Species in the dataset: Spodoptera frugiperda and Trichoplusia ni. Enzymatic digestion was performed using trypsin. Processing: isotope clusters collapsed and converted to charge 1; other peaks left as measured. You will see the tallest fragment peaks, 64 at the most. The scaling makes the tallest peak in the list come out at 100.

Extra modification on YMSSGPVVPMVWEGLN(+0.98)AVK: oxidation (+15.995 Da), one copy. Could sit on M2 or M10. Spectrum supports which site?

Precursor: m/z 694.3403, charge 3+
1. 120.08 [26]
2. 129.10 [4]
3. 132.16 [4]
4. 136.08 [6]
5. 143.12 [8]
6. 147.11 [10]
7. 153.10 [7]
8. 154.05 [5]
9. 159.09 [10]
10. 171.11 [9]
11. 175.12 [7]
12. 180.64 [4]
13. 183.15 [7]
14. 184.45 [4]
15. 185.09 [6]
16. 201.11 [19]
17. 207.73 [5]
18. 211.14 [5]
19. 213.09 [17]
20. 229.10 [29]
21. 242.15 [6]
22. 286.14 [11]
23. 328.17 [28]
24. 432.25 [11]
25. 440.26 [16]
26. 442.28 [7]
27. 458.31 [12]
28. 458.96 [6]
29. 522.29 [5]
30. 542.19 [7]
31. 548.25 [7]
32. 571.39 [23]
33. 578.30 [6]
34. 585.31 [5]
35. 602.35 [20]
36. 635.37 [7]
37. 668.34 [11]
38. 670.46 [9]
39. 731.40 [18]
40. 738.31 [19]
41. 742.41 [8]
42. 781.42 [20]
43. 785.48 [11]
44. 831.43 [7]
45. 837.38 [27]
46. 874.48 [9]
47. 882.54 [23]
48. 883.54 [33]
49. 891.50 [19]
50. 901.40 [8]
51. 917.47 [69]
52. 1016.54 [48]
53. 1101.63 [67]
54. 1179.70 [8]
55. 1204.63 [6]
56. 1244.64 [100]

On the basis of b7 at 738.31, b8 at 837.38 and y11 at 1244.64, the site that fits is M2, not M10. M2 bears the modification, and the peptide is YM(+15.99)SSGPVVPMVWEGLN(+0.98)AVK.

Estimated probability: 95%
Assignments:
ion	m/z
y1-H2O	129.10
immonium Y	136.08
y1	147.11
immonium W	159.09
int. GLN(+0.98)	286.14
int. VPM	328.17
y4	432.25
b5	542.19
y6	602.35
y7	731.40
b7	738.31
b8	837.38
y8	917.47
y9	1016.54
y11	1244.64